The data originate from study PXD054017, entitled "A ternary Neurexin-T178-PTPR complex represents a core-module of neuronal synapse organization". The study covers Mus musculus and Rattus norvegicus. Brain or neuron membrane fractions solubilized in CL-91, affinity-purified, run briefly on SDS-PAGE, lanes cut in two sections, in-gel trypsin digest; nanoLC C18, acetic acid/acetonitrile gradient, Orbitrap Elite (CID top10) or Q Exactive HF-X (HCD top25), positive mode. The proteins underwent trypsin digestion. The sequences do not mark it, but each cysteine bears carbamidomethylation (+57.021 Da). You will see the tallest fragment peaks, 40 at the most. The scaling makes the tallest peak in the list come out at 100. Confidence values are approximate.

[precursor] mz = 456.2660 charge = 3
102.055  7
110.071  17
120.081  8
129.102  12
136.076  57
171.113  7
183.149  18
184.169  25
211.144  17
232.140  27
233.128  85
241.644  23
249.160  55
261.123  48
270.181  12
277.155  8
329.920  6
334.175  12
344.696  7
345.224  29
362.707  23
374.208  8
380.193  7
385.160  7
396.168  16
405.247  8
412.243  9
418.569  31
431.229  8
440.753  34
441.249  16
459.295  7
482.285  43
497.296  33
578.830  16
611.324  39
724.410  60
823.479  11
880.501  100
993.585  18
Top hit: LPYIGVLEHIGR
How sure: 99%
Calculated monoisotopic mass: 1365.7769 Da
Bonds covered: 10 of 11
Explained peaks: y8 (880.501), internal PY-CO (233.128), y6 (724.410), imm Y (136.076), internal YI-CO (249.160), internal PY (261.123), y4 (482.285), y5 (611.324), y8^2+ (440.753), y9^2+ (497.296), y11^3+ (418.569), y3 (345.224), y2 (232.140), y4^2+ (241.644), y6^2+ (362.707), y9 (993.585), a2 (183.149), imm H (110.071), b2 (211.144), y10^2+ (578.830), internal IGV (270.181), internal YIG (334.175), y7 (823.479), y7^2+ (412.243), internal YI (277.155), internal PYIG (431.229), b3 (374.208), internal IG (171.113), internal LEH (380.193), imm E (102.055)